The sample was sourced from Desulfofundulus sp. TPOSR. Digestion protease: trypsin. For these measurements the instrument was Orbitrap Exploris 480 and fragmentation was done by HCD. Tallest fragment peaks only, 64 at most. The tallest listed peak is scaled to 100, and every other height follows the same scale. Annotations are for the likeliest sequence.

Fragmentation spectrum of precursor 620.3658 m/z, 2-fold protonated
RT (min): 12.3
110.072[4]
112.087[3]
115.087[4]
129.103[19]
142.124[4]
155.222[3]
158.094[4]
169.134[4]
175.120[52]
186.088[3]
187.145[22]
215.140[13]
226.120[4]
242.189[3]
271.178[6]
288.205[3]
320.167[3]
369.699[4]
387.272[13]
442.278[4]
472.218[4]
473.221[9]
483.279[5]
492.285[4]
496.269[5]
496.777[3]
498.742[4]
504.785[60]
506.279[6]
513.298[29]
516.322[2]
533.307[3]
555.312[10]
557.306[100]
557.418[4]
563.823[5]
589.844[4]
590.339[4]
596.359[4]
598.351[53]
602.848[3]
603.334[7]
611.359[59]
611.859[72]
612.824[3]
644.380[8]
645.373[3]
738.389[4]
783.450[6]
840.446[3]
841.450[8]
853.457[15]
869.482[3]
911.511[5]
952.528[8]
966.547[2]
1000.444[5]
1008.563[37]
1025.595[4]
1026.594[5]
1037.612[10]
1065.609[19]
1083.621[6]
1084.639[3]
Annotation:
m/z 175.120: y1 +R
m/z 288.205: y2 +L
m/z 387.272: y3 +V
m/z 516.322: y4 +E
m/z 644.380: y5 +Q
m/z 1025.595: y8 +PQR
m/z 513.298: y8²⁺
m/z 563.823: y9²⁺ +T
m/z 215.140: b2 +LT
m/z 596.359: b5 +PQR
m/z 853.457: b7 +QE
m/z 952.528: b8 +V
m/z 1065.609: b9 +L
m/z 533.307: b9²⁺
m/z 158.094: y1-NH3
m/z 271.178: y2-NH3
m/z 783.450: y6-NH3
m/z 911.511: y7-NH3
m/z 1008.563: y8-NH3
m/z 504.785: y8-NH3²⁺
m/z 555.312: y9-NH3²⁺
m/z 187.145: a2
m/z 1037.612: a9
m/z 611.359: prec-H2O²⁺
m/z 611.859: prec-NH3²⁺
m/z 226.120: internal PQ
m/z 738.389: internal PQRQEV
m/z 112.087: imm R-NH3
m/z 1026.594: y8+i
Proposed sequence: LTPQRQEVLR
Match probability: 0.99
Modifications: none; Formula: C53H94N18O16; Explained intensity: 61%; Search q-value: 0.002; Observed mass: 1238.717 Da